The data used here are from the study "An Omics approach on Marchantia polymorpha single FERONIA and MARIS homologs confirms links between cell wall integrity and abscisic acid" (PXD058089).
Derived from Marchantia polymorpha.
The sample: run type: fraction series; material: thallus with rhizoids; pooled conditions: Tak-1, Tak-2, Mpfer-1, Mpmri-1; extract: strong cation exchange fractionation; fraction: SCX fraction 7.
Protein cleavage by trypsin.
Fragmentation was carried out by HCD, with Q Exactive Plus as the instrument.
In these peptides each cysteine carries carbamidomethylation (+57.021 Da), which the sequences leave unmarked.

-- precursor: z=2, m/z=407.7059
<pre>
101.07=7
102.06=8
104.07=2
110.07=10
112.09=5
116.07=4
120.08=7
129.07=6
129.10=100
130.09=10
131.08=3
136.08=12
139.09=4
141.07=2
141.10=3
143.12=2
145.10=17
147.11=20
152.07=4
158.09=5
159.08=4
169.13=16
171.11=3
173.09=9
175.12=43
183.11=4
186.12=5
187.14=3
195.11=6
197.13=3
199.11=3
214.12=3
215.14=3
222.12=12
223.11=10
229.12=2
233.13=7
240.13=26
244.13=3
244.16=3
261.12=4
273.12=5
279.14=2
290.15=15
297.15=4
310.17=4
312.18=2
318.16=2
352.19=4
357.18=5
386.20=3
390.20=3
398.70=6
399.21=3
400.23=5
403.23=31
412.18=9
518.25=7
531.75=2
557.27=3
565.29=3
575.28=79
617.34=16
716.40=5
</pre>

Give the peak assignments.
175.12 (y1) | 290.15 (y2) | 403.23 (y3) | 518.25 (y4) | 575.28 (y5) | 352.19 (y6^2) | 240.13 (b2) | 297.15 (b3) | 412.18 (b4) | 158.09 (y1-NH3) | 273.12 (y2-NH3) | 386.20 (y3-NH3) | 557.27 (y5-H2O) | 222.12 (b2-H2O) | 223.11 (b2-NH3) | 279.14 (b3-H2O) | 398.70 (p-H2O^2) | 186.12 (internal-KG) | 229.12 (internal-DL) | 101.07 (imm. Q) | 112.09 (imm. R-NH3)

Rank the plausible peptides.
1) [Gln->pyro-Glu]-QKGDLDR | confident, 99%

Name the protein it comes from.
Methyltransferase (AXG93_3791s1070, A0A176WNM5), residues 347 to 353.